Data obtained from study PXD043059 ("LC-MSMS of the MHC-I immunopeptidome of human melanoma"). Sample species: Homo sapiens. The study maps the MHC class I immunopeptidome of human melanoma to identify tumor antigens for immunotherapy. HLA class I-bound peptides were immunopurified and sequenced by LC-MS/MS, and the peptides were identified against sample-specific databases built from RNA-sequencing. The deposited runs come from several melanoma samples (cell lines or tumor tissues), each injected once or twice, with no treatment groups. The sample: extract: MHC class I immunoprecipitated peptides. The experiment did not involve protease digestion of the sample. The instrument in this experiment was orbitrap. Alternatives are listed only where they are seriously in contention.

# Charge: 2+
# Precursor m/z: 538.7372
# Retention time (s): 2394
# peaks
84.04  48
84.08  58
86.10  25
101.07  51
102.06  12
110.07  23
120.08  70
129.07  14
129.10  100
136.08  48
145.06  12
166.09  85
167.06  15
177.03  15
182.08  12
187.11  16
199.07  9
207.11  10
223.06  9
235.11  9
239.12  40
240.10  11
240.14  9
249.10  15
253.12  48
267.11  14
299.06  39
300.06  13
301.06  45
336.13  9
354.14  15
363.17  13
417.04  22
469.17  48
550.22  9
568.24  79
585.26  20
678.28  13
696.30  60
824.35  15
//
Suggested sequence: THDDVQQSF
ID confidence: confident
Modifications: none
Formula: C45H65N13O18
Bonds covered: 7 of 8
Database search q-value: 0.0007
From protein: Mannosyl-oligosaccharide 1,2-alpha-mannosidase IB (MAN1A2, O60476)
Taxon: Homo sapiens
Observed mass: 1075.460 Da
Annotated peaks: imm Q-NH3 84.04, imm Q 101.07, imm H 110.07, imm F 120.08, y1 166.09, y2-H2O 235.11, b2 239.12, y2 253.12, b3-H2O 336.13, b3 354.14, y3-H2O 363.17, b4 469.17, b5-H2O 550.22, b5 568.24, b6-H2O 678.28, b6 696.30, b7 824.35